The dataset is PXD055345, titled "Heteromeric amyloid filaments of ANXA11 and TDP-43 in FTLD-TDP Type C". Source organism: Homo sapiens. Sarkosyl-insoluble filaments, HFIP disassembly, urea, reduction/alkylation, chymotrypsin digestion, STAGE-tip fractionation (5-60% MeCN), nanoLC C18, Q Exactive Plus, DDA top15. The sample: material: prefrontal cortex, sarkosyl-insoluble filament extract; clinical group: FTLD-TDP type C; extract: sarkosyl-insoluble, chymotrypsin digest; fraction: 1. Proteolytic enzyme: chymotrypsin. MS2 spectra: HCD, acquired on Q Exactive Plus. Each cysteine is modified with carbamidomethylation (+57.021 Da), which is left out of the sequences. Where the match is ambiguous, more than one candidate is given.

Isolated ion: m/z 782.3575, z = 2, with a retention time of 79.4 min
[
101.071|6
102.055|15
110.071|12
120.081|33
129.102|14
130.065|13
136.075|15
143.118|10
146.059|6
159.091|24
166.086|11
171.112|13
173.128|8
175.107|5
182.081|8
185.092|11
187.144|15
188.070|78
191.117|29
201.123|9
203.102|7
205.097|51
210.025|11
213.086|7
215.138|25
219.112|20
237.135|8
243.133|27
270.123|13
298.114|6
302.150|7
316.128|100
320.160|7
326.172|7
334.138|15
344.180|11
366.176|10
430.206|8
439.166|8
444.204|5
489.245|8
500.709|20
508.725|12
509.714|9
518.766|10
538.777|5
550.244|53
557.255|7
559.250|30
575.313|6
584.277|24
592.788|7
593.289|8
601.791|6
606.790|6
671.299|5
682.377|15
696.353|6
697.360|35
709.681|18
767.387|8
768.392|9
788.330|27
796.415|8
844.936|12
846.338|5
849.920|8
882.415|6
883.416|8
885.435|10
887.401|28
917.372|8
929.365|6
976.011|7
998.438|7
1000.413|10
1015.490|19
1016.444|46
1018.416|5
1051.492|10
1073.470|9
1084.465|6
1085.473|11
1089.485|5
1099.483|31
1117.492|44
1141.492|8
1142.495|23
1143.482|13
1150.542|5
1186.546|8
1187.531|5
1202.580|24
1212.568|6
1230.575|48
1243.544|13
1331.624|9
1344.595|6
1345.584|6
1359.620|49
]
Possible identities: {"VAGERCDVETLEW": "very strong"}
Calculated mass: 1562.7035 Da
Precursor mass error: -2.0 ppm
Intensity explained: 43%
Bonds covered: 7 of 12
Source protein: Acyl-CoA synthetase short-chain family member 3, mitochondrial (ACSS3, Q9H6R3)
Residues: 423-435
Neutral mass: 1562.700 Da
Annotation: {"E immonium": 102.055, "a2": 143.118, "W immonium": 159.091, "b2": 171.112, "y1": 205.097, "y2-H2O": 316.128, "internal-ETL-H2O": 326.172, "y2": 334.138, "internal-ETL": 344.180, "b8++": 444.204, "b9++": 508.725, "b10-H2O++": 550.244, "b10++": 559.250, "b11-H2O++": 606.790, "b7": 788.330, "b8": 887.401, "b9-H2O": 998.438, "b9": 1016.444, "b10-H2O": 1099.483, "b10": 1117.492, "a11": 1202.580, "b11-H2O": 1212.568, "b11": 1230.575, "a12": 1331.624, "b12": 1359.620}